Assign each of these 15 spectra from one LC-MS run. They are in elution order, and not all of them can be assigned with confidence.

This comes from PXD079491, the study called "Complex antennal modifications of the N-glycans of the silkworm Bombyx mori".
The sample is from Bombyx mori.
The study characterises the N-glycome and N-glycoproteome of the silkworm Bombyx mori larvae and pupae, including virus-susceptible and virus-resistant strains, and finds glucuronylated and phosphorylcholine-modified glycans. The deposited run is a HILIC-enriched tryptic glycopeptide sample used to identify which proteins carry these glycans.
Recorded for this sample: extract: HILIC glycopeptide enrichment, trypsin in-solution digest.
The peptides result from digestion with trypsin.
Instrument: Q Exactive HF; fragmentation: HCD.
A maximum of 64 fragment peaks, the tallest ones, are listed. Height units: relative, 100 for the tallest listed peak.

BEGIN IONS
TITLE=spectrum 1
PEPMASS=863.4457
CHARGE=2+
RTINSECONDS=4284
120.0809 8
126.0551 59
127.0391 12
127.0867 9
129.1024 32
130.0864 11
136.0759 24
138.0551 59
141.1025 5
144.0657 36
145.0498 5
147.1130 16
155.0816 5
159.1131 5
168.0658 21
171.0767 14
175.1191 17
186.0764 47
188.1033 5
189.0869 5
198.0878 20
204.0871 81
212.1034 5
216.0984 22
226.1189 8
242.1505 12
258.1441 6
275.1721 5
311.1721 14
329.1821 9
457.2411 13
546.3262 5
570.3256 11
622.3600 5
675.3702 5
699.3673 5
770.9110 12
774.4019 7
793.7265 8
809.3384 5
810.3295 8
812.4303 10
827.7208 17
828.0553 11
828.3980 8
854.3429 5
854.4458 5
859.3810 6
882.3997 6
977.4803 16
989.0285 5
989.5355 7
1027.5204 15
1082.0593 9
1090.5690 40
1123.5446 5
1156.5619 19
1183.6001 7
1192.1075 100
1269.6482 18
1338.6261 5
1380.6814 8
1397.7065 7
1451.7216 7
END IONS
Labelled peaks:
147.1130 → y1
275.1721 → y2
546.3262 → y5
675.3702 → y6
812.4303 → y7
1027.5204 → y9
1156.5619 → y10
1269.6482 → y11
1397.7065 → y12
216.0984 → b2
329.1821 → b3
457.2411 → b4
570.3256 → b5
699.3673 → b6
1338.6261 → b12
1451.7216 → b13
129.1024 → y1-H2O
130.0864 → y1-NH3
258.1441 → y2-NH3
1380.6814 → y12-NH3
198.0878 → b2-H2O
311.1721 → b3-H2O
188.1033 → a2
854.4458 → p-H2O^2+
Interpretation: (cam)-ASLQLESQHESALQK (65%) / none of these (35%)
Observed mass: 1724.877 Da

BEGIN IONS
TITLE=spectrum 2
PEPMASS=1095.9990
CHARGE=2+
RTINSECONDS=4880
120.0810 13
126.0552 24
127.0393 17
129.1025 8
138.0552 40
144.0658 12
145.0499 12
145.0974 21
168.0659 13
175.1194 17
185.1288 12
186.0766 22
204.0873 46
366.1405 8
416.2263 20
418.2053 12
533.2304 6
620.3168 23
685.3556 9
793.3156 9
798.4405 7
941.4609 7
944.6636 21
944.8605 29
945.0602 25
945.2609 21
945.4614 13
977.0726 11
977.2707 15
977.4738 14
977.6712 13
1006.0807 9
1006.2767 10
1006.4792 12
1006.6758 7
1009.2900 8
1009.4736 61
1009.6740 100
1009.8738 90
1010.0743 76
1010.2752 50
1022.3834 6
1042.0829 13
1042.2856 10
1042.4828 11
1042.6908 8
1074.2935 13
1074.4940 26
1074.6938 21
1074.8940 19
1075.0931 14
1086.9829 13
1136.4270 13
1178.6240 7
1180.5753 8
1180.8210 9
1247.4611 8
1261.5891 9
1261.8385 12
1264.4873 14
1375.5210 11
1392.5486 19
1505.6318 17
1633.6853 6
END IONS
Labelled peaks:
175.1194 → y1
418.2053 → y3
533.2304 → y4
793.3156 → y6
1022.3834 → y8
1136.4270 → y9
1264.4873 → y10
1392.5486 → y11
1505.6318 → y12
1633.6853 → y13
185.1288 → b2
685.3556 → b7
798.4405 → b8
1247.4611 → y10-NH3
1375.5210 → y11-NH3
1086.9829 → p-NH3^2+
Interpretation: IAVSDAQLQQNNDEMDQDR selected as M+1 (90%)
Theoretical neutral mass: 2188.9655 Da; Bonds covered: 11 of 18; Observed mass: 2189.983 Da (M+1 peak)

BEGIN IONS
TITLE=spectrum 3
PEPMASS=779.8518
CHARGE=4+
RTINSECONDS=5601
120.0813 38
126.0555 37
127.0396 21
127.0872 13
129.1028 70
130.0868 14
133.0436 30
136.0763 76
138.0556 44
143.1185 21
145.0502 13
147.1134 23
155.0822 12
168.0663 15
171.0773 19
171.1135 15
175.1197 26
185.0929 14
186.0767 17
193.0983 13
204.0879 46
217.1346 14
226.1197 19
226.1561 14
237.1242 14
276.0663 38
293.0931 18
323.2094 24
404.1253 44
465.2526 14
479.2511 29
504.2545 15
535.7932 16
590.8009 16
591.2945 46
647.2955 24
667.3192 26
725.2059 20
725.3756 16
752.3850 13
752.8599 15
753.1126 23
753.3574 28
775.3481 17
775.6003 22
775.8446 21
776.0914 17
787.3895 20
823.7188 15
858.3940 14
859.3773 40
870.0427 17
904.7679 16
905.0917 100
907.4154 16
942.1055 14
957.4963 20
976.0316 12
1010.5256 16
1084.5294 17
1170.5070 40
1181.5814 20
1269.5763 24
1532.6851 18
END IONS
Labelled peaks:
175.1197 → y1
647.2955 → y5
859.3773 → y7
1084.5294 → y9
1181.5814 → y10
591.2945 → y10^2+
823.7188 → y21^3+
905.0917 → y23^3+
276.0663 → b2
404.1253 → b3
133.0436 → a1
775.3481 → p-H2O^4+
775.6003 → p-NH3^4+
323.2094 → internal PPK
120.0813 → immonium F
775.8446 → p-NH3^4+ 13C
776.0914 → p-NH3^4+ 13C2
Interpretation: C(cam)DQPFNVDC(cam)GDRTELQPPKPN(deam)SQC(cam)PR (85%) / none of these (15%)
Theoretical neutral mass: 3115.3546 Da; Precursor error: +7.5 ppm; Bonds covered: 8 of 25; Observed mass: 3115.378 Da

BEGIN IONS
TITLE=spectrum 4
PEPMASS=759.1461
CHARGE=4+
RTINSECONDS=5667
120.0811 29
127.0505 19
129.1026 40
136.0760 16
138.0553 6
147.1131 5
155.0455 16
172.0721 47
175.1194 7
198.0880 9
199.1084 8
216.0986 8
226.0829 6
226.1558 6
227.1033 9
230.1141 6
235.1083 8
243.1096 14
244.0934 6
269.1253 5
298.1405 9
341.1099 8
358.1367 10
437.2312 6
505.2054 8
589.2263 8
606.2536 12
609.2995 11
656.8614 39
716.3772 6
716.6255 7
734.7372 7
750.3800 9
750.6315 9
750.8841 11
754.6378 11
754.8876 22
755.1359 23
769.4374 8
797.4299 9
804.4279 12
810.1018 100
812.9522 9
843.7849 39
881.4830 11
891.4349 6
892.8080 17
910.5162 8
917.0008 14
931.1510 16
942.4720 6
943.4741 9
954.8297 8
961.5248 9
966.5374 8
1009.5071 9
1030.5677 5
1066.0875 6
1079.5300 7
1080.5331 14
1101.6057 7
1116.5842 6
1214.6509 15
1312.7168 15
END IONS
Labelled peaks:
230.1141 → y2
797.4299 → y7
910.5162 → y8
1312.7168 → y12
656.8614 → y12^2+
769.4374 → y14^2+
812.9522 → y15^2+
881.4830 → y16^2+
917.0008 → y17^2+
966.5374 → y18^2+
1030.5677 → y19^2+
1066.0875 → y20^2+
1101.6057 → y21^2+
734.7372 → y21^3+
1214.6509 → y23^2+
810.1018 → y23^3+
843.7849 → y24^3+
892.8080 → y25^3+
931.1510 → y26^3+
954.8297 → y27^3+
716.3772 → y27^4+
172.0721 → b2
243.1096 → b3
358.1367 → b4
505.2054 → b5
606.2536 → b6
155.0455 → b2-NH3
226.0829 → b3-NH3
341.1099 → b4-NH3
589.2263 → b6-NH3
754.6378 → p-H2O^4+
754.8876 → p-NH3^4+
199.1084 → internal TP
226.1558 → internal PK
227.1033 → internal PE
298.1405 → internal PEA
120.0811 → immonium F
716.6255 → y27^4+ 13C
755.1359 → p-NH3^4+ 13C
Interpretation: GNADFTPEAAQVAHSPKPPAHINLRPSPN (99%)
Theoretical neutral mass: 3032.5217 Da; Precursor error: +11.1 ppm; Bonds covered: 17 of 28; Observed mass: 3032.555 Da

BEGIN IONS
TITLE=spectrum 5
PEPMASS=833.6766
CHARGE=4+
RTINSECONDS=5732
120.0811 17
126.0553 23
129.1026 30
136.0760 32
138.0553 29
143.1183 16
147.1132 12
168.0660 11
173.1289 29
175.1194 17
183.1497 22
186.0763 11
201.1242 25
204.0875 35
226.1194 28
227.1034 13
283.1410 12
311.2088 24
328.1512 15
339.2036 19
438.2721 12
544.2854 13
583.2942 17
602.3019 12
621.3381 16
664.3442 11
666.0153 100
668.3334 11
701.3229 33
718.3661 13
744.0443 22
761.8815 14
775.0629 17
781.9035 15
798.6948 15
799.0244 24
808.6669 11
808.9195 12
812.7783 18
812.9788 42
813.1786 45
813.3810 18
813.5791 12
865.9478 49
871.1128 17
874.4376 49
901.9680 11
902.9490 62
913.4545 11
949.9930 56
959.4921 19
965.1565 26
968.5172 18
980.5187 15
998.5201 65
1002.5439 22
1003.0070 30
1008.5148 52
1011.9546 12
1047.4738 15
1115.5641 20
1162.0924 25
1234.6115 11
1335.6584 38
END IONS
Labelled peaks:
175.1194 → y1
544.2854 → y5
781.9035 → y14^2+
865.9478 → y16^2+
949.9930 → y18^2+
998.5201 → y19^2+
666.0153 → y19^3+
1162.0924 → y22^2+
775.0629 → y22^3+
701.3229 → b6
1008.5148 → b9
1234.6115 → b11
1335.6584 → b12
668.3334 → b12^2+
980.5187 → a9
328.1512 → internal PET
Interpretation: SRAEEQPPLPETPPAPAPPARPEELEPGSQR selected as M+1 (90%)
Theoretical neutral mass: 3329.6640 Da; Bonds covered: 9 of 30; Observed mass: 3330.677 Da (M+1 peak)

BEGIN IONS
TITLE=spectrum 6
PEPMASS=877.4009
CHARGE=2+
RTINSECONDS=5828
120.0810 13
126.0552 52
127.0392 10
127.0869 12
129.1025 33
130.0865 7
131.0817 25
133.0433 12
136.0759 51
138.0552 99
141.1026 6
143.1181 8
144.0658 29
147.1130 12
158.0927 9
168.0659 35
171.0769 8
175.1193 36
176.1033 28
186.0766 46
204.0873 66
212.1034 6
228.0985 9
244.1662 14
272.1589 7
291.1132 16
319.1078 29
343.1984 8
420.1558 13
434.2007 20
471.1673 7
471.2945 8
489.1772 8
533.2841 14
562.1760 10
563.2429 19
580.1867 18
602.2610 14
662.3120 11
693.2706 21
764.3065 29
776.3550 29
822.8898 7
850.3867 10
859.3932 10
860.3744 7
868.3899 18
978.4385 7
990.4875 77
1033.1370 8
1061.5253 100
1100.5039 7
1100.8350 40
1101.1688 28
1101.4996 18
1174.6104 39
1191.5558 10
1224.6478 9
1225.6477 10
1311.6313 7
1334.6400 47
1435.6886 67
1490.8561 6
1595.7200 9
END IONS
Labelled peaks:
175.1193 → y1
434.2007 → y4
563.2429 → y5
662.3120 → y6
776.3550 → y7
990.4875 → y9
1061.5253 → y10
1174.6104 → y11
1334.6400 → y12
1435.6886 → y13
1595.7200 → y14
319.1078 → b2
420.1558 → b3
580.1867 → b4
693.2706 → b5
764.3065 → b6
978.4385 → b8
1191.5558 → b10
158.0927 → y1-NH3
860.3744 → y8-NH3
562.1760 → b4-H2O
131.0817 → a1
291.1132 → a2
868.3899 → p-H2O^2+
133.0433 → immonium C(cam)
Interpretation: (cam)-TC(cam)TC(cam)LALTNVESGDR (85%) / none of these (15%)
Theoretical neutral mass: 1752.7771 Da; Precursor error: +5.8 ppm; Bonds covered: 11 of 14; Observed mass: 1752.787 Da

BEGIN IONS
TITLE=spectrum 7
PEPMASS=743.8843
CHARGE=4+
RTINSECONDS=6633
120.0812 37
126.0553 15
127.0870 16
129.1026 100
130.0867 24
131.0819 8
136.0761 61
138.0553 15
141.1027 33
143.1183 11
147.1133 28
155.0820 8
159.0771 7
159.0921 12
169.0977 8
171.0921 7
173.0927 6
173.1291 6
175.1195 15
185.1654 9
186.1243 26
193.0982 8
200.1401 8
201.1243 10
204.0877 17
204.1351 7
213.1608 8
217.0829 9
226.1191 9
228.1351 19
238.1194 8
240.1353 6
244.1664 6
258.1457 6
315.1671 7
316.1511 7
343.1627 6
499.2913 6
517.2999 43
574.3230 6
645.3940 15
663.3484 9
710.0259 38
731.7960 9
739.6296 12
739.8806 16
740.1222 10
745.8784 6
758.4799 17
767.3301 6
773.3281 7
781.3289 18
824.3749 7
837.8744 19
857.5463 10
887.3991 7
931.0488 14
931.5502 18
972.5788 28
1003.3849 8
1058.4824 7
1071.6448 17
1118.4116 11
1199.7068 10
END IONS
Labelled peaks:
147.1133 → y1
517.2999 → y5
645.3940 → y6
758.4799 → y7
857.5463 → y8
972.5788 → y9
1071.6448 → y10
1199.7068 → y11
186.1243 → b1
315.1671 → b2
773.3281 → b6
1003.3849 → b8
1118.4116 → b9
731.7960 → b12^2+
781.3289 → b13^2+
837.8744 → b14^2+
887.3991 → b15^2+
1058.4824 → b18^2+
129.1026 → y1-H2O
130.0867 → y1-NH3
499.2913 → y5-H2O
739.6296 → p-NH3^4+
316.1511 → internal SEV
343.1627 → internal QVD
739.8806 → p-NH3^4+ 13C
Interpretation: (cam)-KEAEEEDDDKSEVIVQVDVLKPSSVK (55%) / K(cam)EAEEEDDDKSEVIVQVDVLKPSSVK (10%) / none of these (35%)
These differ only in where the modification sits.
Observed mass: 2971.508 Da

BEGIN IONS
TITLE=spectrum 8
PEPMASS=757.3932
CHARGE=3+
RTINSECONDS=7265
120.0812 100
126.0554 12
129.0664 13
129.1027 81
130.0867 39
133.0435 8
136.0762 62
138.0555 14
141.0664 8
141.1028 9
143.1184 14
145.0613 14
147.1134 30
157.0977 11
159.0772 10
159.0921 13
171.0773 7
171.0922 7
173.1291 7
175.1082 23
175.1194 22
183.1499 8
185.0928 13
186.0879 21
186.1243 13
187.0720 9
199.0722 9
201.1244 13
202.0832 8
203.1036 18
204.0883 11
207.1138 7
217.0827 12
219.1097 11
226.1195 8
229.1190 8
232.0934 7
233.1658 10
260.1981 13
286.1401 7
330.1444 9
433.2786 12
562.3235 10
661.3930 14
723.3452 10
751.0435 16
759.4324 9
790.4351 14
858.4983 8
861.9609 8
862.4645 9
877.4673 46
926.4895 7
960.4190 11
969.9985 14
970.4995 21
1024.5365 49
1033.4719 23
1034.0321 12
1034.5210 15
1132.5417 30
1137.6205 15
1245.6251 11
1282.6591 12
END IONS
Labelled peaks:
147.1134 → y1
433.2786 → y4
562.3235 → y5
661.3930 → y6
790.4351 → y7
877.4673 → y8
1024.5365 → y9
1137.6205 → y10
1034.0321 → y18^2+
203.1036 → b2
1033.4719 → b9
1132.5417 → b10
1245.6251 → b11
129.1027 → y1-H2O
130.0867 → y1-NH3
185.0928 → b2-H2O
286.1401 → b3-H2O
175.1082 → a2
141.0664 → internal TG-H2O
159.0772 → internal TG
186.1243 → internal GK
199.0722 → internal TD-H2O
201.1244 → internal DI-CO
217.0827 → internal TD
229.1190 → internal DI
120.0812 → immonium F
Interpretation: TTTDIDKEEVIFSEVETGKK selected as M+1 (99%)
Theoretical neutral mass: 2268.1373 Da; Bonds covered: 10 of 19; Observed mass: 2269.158 Da (M+1 peak)

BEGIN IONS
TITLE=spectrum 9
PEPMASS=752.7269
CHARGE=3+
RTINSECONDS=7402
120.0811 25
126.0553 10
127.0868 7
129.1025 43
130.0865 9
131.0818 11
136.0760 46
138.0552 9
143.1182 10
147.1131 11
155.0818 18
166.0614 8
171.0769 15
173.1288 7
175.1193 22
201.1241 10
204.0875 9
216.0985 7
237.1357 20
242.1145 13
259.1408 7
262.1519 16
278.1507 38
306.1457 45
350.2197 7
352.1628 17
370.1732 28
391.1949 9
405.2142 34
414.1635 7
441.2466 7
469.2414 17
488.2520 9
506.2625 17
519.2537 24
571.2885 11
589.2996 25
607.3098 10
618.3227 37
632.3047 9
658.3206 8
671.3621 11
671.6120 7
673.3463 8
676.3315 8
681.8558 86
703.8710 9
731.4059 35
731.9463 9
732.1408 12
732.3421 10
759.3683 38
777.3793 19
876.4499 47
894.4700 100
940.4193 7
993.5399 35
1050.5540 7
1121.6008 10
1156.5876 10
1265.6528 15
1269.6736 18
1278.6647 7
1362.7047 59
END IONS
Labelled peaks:
175.1193 → y1
262.1519 → y2
391.1949 → y3
519.2537 → y4
618.3227 → y5
731.4059 → y6
993.5399 → y8
1121.6008 → y9
1265.6528 → y11
681.8558 → y12^2+
306.1457 → b2
405.2142 → b3
506.2625 → b4
607.3098 → b5
1362.7047 → b13
673.3463 → y12-NH3^2+
488.2520 → b4-H2O
589.2996 → b5-H2O
676.3315 → b6-H2O
777.3793 → b7-H2O
876.4499 → b8-H2O
131.0818 → a1
278.1507 → a2
127.0868 → internal PG-CO
155.0818 → internal PG
173.1288 → internal VT-CO
201.1241 → internal VT
216.0985 → internal SQ
242.1145 → internal PGS
370.1732 → internal PGSQ
469.2414 → internal PGSQV
632.3047 → internal PGSQVY
120.0811 → immonium F
136.0760 → immonium Y
Interpretation: (cam)-TFVTTSTVPGSQVYLVQESR (65%) / none of these (35%)
Observed mass: 2255.159 Da

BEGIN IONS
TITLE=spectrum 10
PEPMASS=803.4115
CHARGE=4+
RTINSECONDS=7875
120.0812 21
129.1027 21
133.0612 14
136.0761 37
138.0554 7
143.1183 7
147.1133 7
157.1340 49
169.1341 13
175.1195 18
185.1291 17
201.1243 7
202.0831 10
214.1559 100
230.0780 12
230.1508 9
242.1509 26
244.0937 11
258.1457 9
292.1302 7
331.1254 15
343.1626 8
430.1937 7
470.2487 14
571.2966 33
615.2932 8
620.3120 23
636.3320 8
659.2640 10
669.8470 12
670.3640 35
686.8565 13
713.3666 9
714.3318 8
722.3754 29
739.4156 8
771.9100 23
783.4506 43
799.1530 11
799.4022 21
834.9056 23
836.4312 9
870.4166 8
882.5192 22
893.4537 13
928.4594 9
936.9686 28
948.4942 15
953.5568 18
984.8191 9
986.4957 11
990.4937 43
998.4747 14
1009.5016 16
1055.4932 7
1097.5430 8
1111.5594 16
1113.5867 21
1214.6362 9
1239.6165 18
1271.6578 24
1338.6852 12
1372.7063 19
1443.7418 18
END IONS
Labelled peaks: none made
Interpretation: no peptide assigned
Observed mass: 3209.617 Da

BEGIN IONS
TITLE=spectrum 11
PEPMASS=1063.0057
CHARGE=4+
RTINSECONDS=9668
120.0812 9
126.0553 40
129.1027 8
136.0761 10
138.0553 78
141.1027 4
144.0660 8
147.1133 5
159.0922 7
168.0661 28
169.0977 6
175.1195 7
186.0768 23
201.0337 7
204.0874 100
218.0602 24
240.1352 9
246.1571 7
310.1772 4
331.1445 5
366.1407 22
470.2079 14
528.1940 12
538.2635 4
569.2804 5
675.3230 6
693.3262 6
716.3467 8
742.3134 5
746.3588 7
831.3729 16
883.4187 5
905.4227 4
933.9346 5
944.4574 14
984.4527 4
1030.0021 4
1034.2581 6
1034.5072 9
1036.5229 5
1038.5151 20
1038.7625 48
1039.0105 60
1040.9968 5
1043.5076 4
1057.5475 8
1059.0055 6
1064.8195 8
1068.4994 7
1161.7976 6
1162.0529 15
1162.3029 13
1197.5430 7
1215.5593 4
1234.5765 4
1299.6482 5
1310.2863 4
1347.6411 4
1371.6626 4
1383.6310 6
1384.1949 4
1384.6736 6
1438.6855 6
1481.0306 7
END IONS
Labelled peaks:
175.1195 → y1
246.1571 → y2
538.2635 → y4
675.3230 → y5
746.3588 → y6
883.4187 → y7
1068.4994 → y9
1197.5430 → y10
1383.6310 → y11
905.4227 → y15^2+
933.9346 → y16^2+
984.4527 → y17^2+
1040.9968 → y18^2+
742.3134 → b11^2+
693.3262 → b11-H3PO4^2+
1038.5151 → p-H3PO4^4+
120.0812 → immonium F
136.0761 → immonium Y
159.0922 → immonium W
1038.7625 → p-H3PO4^4+ 13C
1039.0105 → p-H3PO4^4+ 13C2
Interpretation: RS(ph)EEPDREFEKPIFTQVLTGPSELWEGQHAHYEAR (70%) / none of these (30%)
Observed mass: 4247.994 Da

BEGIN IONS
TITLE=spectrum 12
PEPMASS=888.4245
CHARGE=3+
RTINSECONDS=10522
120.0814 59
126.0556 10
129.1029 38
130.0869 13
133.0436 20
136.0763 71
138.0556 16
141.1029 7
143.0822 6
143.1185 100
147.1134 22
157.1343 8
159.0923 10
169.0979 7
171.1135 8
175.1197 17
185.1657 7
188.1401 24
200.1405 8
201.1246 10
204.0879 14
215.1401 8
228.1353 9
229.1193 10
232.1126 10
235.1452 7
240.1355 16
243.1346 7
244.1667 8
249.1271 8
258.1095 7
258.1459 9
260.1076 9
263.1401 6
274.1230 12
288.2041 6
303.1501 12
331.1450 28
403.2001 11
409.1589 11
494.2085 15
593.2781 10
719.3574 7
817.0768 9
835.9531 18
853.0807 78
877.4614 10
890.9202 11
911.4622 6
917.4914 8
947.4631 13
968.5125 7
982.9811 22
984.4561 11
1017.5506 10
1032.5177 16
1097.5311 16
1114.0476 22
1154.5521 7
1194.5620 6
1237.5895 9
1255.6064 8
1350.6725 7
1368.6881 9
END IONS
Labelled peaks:
147.1134 → y1
593.2781 → y5
171.1135 → b1
1194.5620 → b22^2+
129.1029 → y1-H2O
130.0869 → y1-NH3
258.1459 → y2-H2O
143.1185 → a1
Interpretation: (cam)-IADDVKDSMNQSLPDLSPSTDTEK (30%) / LTPKKESSEDDESSDEEQKPQQK selected as M+1 (10%) / none of these (60%)
Another sequence also explains some of the peaks.
Observed mass: 2662.252 Da

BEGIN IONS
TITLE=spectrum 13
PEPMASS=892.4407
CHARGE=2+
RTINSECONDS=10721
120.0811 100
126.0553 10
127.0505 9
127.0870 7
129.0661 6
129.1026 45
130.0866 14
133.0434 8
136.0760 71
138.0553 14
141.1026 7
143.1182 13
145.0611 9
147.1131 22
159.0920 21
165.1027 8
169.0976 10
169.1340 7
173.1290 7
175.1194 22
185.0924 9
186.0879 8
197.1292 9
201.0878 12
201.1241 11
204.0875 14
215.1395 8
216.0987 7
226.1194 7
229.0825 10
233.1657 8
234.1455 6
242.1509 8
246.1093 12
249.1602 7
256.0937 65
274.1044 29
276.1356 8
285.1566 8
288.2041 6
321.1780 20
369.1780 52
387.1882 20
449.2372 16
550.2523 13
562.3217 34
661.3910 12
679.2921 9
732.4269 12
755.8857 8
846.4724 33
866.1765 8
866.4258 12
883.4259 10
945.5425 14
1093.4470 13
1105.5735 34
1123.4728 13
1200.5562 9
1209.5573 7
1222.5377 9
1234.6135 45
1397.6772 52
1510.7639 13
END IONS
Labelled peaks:
147.1131 → y1
234.1455 → y2
321.1780 → y3
449.2372 → y4
562.3217 → y5
661.3910 → y6
732.4269 → y7
846.4724 → y8
945.5425 → y9
1105.5735 → y10
1234.6135 → y11
1397.6772 → y12
1510.7639 → y13
755.8857 → y13^2+
274.1044 → b2
387.1882 → b3
550.2523 → b4
679.2921 → b5
1123.4728 → b9
1222.5377 → b10
129.1026 → y1-H2O
130.0866 → y1-NH3
256.0937 → b2-H2O
369.1780 → b3-H2O
145.0611 → a1
246.1093 → a2
883.4259 → p-H2O^2+
186.0879 → internal NA
197.1292 → internal TL-H2O
215.1395 → internal TL
216.0987 → internal QS
242.1509 → internal LQ
285.1566 → internal VNA
133.0434 → immonium C(cam)
136.0760 → immonium Y
Interpretation: (cam)-DTLYEC(cam)VNAVLQSSK (70%) / none of these (30%)
Observed mass: 1782.867 Da

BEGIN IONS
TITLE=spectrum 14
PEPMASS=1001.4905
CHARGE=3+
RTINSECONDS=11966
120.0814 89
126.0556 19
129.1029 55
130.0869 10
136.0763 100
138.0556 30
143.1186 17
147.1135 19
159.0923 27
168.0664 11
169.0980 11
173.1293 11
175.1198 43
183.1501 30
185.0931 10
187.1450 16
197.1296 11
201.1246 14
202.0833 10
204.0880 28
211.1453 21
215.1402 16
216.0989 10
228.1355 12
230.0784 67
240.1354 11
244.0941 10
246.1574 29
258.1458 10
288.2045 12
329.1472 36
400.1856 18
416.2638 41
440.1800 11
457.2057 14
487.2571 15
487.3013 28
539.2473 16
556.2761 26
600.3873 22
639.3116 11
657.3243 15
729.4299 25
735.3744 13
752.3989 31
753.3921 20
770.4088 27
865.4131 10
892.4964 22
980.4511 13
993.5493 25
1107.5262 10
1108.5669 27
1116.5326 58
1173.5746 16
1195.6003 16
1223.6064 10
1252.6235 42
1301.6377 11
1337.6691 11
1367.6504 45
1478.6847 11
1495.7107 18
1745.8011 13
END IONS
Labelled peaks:
175.1198 → y1
246.1574 → y2
416.2638 → y4
487.3013 → y5
600.3873 → y6
729.4299 → y7
892.4964 → y8
993.5493 → y9
1108.5669 → y10
1195.6003 → y11
1252.6235 → y12
1367.6504 → y13
1495.7107 → y14
1745.8011 → y16
1116.5326 → y20^2+
1223.6064 → y22^2+
1301.6377 → y24^2+
230.0784 → b2
329.1472 → b3
400.1856 → b4
457.2057 → b5
556.2761 → b6
657.3243 → b7
770.4088 → b8
1478.6847 → y14-NH3
1107.5262 → y20-H2O^2+
440.1800 → b5-NH3
539.2473 → b6-NH3
639.3116 → b7-H2O
752.3989 → b8-H2O
202.0833 → a2
173.1293 → internal VT-CO
183.1501 → internal LP-CO
187.1450 → internal TL-CO
197.1296 → internal TL-H2O
201.1246 → internal VT
211.1453 → internal LP
215.1402 → internal TL
216.0989 → internal QD-CO
228.1355 → internal VAG
240.1354 → internal GVT-H2O
244.0941 → internal QD
258.1458 → internal GVT
487.2571 → internal PIFE
120.0814 → immonium F
136.0763 → immonium Y
Interpretation: DNVAGVTLPIFESYQDGSDTYELAGLAR selected as M+1 (99%)
Theoretical neutral mass: 3000.4353 Da; Bonds covered: 21 of 27; Observed mass: 3001.450 Da (M+1 peak)

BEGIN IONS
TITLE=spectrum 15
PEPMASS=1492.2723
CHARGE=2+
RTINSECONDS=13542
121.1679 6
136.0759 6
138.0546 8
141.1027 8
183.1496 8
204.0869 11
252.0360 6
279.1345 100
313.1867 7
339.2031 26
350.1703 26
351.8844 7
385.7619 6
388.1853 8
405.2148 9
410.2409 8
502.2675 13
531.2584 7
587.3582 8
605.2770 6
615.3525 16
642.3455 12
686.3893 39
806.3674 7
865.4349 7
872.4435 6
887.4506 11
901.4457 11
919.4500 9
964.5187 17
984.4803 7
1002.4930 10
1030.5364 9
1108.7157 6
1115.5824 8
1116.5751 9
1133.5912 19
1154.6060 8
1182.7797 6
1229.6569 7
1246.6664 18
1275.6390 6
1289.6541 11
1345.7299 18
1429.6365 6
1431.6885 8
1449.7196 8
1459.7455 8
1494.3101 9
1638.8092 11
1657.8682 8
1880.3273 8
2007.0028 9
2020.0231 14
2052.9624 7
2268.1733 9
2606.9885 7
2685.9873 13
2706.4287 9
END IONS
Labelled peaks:
279.1345 → y2
350.1703 → y3
964.5187 → y8
1638.8092 → y16
642.3455 → b7
919.4500 → b9
1133.5912 → b11
1246.6664 → b12
1345.7299 → b13
2020.0231 → b21
901.4457 → b9-H2O
1002.4930 → b10-H2O
1115.5824 → b11-H2O
1229.6569 → b12-NH3
1657.8682 → b17-H2O
313.1867 → internal AGAI
339.2031 → internal PLQ
405.2148 → internal LQY
410.2409 → internal APLQ
502.2675 → internal PLQY
615.3525 → internal PLQYL
686.3893 → internal PLQYLA
136.0759 → immonium Y
Interpretation: LTDAGAINYTIIVSATASDAAPLQYLAPY (90%)
Theoretical neutral mass: 2982.5226 Da; Precursor error: +2.5 ppm; Bonds covered: 8 of 28; Observed mass: 2982.530 Da